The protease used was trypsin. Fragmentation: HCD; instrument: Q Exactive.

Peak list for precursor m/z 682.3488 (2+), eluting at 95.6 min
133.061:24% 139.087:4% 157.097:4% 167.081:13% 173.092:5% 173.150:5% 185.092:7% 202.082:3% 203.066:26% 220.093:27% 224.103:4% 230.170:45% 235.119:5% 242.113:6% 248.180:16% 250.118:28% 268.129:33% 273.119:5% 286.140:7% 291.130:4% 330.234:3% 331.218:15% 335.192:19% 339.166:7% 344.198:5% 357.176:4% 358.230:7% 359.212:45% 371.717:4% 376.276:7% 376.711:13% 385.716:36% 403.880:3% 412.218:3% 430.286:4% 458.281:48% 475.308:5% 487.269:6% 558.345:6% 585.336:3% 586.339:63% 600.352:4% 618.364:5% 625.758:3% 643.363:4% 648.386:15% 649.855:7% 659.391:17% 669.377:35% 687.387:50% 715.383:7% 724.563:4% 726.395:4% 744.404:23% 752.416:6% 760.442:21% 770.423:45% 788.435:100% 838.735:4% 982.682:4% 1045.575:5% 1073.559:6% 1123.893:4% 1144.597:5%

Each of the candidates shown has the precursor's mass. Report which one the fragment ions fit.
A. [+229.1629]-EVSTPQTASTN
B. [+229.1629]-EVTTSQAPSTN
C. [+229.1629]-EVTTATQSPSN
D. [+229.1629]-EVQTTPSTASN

[+229.1629]-EVQTTPSTASN, choice D. Tally of matched b and y ions: 3 for A, 3 for B, 5 for C and 10 for D.

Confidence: 0.99
Annotated peaks: y1 133.061, internal PS-CO 157.097, internal PS-H2O 167.081, internal TA 173.092, internal PS 185.092, y2-H2O 202.082, y2-NH3 203.066, y2 220.093, tag ion 230.170, internal TPS-H2O 268.129, y3-H2O 273.119, internal TPS 286.140, y3 291.130, a1 331.218, internal PSTA 357.176, b1 359.212, a2 430.286, b2 458.281, a3 558.345, b3 586.339, a4 659.391, b4-H2O 669.377, b4 687.387, a5 760.442, b5-H2O 770.423, b5 788.435, a8 1045.575, b8 1073.559, b9 1144.597